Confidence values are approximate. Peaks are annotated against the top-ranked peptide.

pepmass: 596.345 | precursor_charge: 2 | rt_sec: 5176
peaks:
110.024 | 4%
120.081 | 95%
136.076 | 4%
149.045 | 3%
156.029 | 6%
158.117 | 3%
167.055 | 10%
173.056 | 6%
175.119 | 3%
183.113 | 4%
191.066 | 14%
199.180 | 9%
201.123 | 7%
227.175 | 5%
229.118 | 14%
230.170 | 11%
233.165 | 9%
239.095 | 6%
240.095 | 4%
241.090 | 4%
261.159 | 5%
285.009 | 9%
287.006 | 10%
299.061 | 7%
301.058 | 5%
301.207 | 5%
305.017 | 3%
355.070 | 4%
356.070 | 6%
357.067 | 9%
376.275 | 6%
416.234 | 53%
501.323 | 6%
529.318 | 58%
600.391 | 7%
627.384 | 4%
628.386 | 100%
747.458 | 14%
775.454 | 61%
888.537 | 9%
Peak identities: 120.081 immonium F, 173.056 y2-18, 191.066 y2, 199.180 int. LL-28, 201.123 int. DI-28, 227.175 int. LL, 229.118 int. DI, 230.170 whole tag, 233.165 int. FL-28, 261.159 int. FL, 301.207 b1, 416.234 b2, 501.323 a3, 529.318 b3, 600.391 a4, 628.386 b4, 747.458 a5, 775.454 b5, 888.537 b6
Candidate: (tmt)-ADIVFLLDG (confidence 0.99)
Modified residues: a TMT 6/10/11-plex tag on the N-terminus; Bond coverage: 7 of 8; Neutral mass: 1190.675 Da; Termini: one end was not made by the enzyme; Stretches of unproven order: D8-G9

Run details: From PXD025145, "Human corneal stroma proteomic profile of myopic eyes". Species: Homo sapiens. Lenticule stroma pooled, SDT lysis, FASP trypsin digestion, TMT labelling (6 channels), high-pH reversed-phase fractionation; nano-LC C18, Q Exactive positive mode, data-dependent top-10 HCD. Sample conditions: run type: fraction series; material: corneal stroma tissue (surgical lenticule); clinical group: myopia; tmt channels: low myopia (3 pools) and high myopia (3 pools); fraction: fraction 5. The digest was prepared with trypsin. Acquired on Q Exactive with HCD.